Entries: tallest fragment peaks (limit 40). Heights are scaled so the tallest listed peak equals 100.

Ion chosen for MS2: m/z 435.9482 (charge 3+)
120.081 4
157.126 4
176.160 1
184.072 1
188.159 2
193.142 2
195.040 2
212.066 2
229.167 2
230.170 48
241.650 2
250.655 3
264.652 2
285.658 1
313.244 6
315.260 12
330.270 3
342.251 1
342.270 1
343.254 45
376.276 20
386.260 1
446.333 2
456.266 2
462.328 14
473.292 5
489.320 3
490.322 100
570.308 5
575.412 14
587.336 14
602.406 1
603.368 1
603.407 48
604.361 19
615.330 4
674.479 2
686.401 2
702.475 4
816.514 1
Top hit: [TMT6plex]-LFLVNNK[TMT6plex]
Chance of being right: 0.99
Other possibilities: nothing close
Molecular formula: C56[13C]8H106N12[15N]2O14 | Theoretical neutral mass: 1304.8222 Da | Precursor error: +0.4 ppm | Share of listed intensity explained: 87% | Taxon: Homo sapiens | Observed mass: 1304.823 Da
Peak annotations:
376.276  y1
604.361  y3
343.254  b1
490.322  b2
603.407  b3
702.475  b4
816.514  b5
473.292  y2-NH3
587.336  y3-NH3
686.401  y4-NH3
315.260  a1
462.328  a2
575.412  a3
674.479  a4
120.081  F immonium
230.170  tag ion

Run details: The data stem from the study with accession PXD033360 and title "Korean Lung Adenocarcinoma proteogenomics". organism=Homo sapiens. Sample conditions: material: lung tissue; clinical group: never-smoker lung adenocarcinoma without EGFR or ALK alteration; extract: tryptic peptides, high-pH reversed-phase fraction, global proteome; fraction: 10. The digest was prepared with trypsin. Peptides were fragmented with HCD and the spectra were recorded on Q Exactive.